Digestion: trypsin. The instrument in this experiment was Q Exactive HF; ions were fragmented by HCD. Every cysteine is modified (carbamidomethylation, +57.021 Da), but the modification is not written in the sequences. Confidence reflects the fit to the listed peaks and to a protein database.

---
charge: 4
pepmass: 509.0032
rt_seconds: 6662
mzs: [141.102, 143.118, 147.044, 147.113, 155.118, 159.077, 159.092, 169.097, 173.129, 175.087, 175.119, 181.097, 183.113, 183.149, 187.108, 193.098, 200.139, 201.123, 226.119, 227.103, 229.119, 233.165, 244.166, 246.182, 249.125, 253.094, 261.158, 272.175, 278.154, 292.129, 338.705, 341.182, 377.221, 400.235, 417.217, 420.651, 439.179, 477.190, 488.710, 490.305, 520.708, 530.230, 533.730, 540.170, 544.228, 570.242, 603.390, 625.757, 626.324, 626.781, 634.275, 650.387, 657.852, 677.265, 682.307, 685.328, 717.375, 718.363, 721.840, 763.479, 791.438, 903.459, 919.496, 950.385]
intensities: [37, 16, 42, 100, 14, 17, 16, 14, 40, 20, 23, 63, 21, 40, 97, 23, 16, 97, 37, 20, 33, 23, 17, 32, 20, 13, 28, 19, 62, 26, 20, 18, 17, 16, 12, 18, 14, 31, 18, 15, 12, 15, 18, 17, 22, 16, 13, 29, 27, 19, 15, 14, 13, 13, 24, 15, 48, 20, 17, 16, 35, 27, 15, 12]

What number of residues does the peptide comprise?
The peptide is 17 residues long.

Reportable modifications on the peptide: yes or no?
Yes; deamidation on N8.

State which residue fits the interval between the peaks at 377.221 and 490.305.
Gap of 113.084 observed, consistent with residue mass 113.084 for leucine or isoleucine (L/I).

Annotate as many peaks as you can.
147.113	y1
278.154	y2
292.129	b2
377.221	y3
490.305	y4
603.390	y5
625.757	b11-17(2+)
634.275	b11(2+)
721.840	y12(2+)

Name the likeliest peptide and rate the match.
{"YQVSIHDN[+0.9840]GDHYLLVMK": 0.85}

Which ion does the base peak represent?
That peak, m/z 147.113, is y1: the last residue (K), charge 1+.

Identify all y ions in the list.
y1, y2, y3, y4, y5 and y12.

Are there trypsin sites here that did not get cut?
It has none.